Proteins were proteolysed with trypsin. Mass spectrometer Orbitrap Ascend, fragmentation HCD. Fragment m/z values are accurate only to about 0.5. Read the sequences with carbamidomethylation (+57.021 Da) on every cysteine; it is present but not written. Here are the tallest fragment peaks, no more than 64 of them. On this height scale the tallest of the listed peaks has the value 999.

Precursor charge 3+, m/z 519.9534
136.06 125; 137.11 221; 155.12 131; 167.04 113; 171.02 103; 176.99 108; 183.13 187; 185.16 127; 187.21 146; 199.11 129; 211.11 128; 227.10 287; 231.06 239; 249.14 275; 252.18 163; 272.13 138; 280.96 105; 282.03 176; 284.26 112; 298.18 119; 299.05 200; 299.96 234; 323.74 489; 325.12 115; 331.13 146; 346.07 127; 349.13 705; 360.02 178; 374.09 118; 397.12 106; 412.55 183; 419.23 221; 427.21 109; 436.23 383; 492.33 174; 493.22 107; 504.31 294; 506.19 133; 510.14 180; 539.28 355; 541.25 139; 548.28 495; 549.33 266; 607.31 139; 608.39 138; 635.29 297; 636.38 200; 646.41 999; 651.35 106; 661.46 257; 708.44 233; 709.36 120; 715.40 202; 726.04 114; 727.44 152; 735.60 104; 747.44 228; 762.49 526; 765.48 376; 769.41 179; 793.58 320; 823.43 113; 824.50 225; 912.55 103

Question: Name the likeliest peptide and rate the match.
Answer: SK(+8)ESVPEFPLSPPK(+8) 99%

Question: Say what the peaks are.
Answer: 646.41 (y6), 349.13 (y3), 323.74 (y6^2), 436.23 (y4), 765.48 (b7), 539.28 (b5), 793.58 (y7), 549.33 (y5), 137.11 (y1-H2O), 419.23 (y4-NH3), 252.18 (y2), 155.12 (y1), 912.55 (b8)

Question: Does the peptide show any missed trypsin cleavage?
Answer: None.

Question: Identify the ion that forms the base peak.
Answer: m/z 646.41 represents y6, namely the last 6 residues (PLSPPK), charge 1+.